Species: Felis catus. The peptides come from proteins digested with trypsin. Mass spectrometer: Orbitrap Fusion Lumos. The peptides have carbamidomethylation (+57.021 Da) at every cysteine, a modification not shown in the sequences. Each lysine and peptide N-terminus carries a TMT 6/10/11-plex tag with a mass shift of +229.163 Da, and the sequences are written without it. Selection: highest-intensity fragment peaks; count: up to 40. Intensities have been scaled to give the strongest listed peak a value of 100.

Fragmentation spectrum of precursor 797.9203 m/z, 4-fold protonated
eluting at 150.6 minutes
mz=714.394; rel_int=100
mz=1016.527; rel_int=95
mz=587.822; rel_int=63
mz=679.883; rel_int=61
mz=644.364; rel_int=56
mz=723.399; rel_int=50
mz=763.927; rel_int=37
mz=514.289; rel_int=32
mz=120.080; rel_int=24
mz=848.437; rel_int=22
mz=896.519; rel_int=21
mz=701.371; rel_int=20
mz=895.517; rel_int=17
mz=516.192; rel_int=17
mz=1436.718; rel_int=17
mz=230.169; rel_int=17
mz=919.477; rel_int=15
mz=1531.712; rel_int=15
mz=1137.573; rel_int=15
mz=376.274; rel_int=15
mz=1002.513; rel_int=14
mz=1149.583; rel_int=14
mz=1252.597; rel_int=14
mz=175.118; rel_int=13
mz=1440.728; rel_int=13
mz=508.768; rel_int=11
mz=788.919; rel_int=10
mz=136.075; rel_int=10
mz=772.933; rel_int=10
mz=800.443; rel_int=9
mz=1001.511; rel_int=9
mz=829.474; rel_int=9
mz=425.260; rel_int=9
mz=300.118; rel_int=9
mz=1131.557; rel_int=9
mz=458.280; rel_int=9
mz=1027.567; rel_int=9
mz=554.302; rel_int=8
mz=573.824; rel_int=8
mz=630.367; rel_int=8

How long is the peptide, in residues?
26 amino acid residues.

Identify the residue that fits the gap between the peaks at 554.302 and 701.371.
Gap 147.069: phenylalanine (F), residue mass 147.068.

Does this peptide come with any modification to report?
No modification to report.

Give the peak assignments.
y1 (175.118) | y3 (425.260) | y4 (554.302) | y5 (701.371) | y6 (848.437) | y7 (919.477) | y8 (1016.527) | y8^2+ (508.768) | y9 (1131.557) | y13 (1531.712) | b5 (800.443) | b7 (1027.567) | b7^2+ (514.289) | b8^2+ (587.822) | b9^2+ (644.364) | b10^2+ (679.883) | b11^2+ (723.399) | b12^2+ (772.933) | b13^2+ (829.474) | b11-H2O^2+ (714.394) | b12-H2O^2+ (763.927) | internal PSD (300.118) | internal PSDTD (516.192) | F immonium (120.080) | cleaved tag (230.169)

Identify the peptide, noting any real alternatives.
LRDADVQFLASVLPSDTDPAFFEHLR
Confidence: 98%

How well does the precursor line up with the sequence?
The m/z calculates to 797.9199, so the error is +0.5 ppm.

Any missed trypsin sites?
The missed-cleavage count is 1, with no cut after R2.

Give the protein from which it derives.
Nicotinate phosphoribosyltransferase (NAPRT, A0ABI7VUL0), residues 72 to 97.